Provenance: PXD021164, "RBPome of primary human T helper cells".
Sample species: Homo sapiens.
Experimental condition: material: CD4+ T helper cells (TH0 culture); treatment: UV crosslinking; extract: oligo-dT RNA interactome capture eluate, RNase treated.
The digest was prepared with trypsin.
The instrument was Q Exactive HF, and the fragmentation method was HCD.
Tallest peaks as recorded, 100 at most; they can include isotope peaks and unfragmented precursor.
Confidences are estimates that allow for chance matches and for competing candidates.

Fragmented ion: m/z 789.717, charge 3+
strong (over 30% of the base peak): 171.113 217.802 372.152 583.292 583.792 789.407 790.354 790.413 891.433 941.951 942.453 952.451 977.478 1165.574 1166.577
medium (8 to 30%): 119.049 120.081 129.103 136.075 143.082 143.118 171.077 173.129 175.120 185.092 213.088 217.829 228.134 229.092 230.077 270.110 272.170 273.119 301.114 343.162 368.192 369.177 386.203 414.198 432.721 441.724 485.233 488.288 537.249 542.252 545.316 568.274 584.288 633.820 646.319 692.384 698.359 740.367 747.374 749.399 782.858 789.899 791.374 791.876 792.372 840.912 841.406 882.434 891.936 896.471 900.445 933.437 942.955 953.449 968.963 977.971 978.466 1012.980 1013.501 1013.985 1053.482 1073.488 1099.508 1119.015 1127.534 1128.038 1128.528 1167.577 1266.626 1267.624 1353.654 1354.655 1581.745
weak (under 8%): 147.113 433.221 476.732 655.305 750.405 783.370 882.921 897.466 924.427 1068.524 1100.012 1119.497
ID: IGGDAATTVNNSTPD(cam)FGFGGQKR (prob. 90%)
Elemental formula: C100H155N31O36; Monoisotopic mass: 2366.1251 Da; Share of listed intensity explained: 63%; Bonds covered: 20 of 22; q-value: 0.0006; Species: Homo sapiens; Precursor neutral mass: 2366.129 Da; Order not shown by the fragments: G20-K22
Peak assignments: 1165.57 = y10+ | 1166.58 = y10+ M+1 | 583.29 = y10++ | 583.79 = y10++ M+1 | 171.11 = b2+ | 891.43 = y16++ | 941.95 = y17++ | 942.45 = y17++ M+1 | 977.48 = y18++ | 301.11 = int(GGDA) | 749.40 = y7+ | 343.16 = b4+ | 791.37 = y14++ | 1128.04 = y22++ M+1 | 175.12 = y1+ | 270.11 = int(PD(cam)) | 1127.53 = y22++ | 891.94 = y16++ M+1 | 977.97 = y18++ M+1 | 120.08 = Imm-F | 896.47 = y8+ | 545.32 = y5+ | 1167.58 = y10+ M+2 | 900.45 = b10+ | 230.08 = int(GGD) | 840.91 = y15++ | 978.47 = y18++ M+2 | 841.41 = y15++ M+1 | 1012.98 = y19++ | 386.20 = a5+ | 942.96 = y17++ M+2 | 791.88 = y14++ M+1 | 228.13 = b3+ | 229.09 = int(NN) | 882.43 = b10-H2O+ | 143.12 = a2+ | 414.20 = b5+ | 485.23 = b6+ | 633.82 = y11++ | 1267.62 = y11+ M+1 | 1119.02 = y22-NH3++ | 933.44 = y17-NH3++ | 1354.66 = y12+ M+1 | 1353.65 = y12+ | 968.96 = y18-NH3++ | 792.37 = y14++ M+2 | 692.38 = y6+ | 1581.75 = y14+ | 488.29 = y4+ | 782.86 = y14-NH3++ | 143.08 = int(AA) | 568.27 = b7-H2O+ | 1266.63 = y11+ | 897.47 = y8+ M+1 | 750.41 = y7+ M+1 | 1068.52 = y9+ | 882.92 = y16-NH3++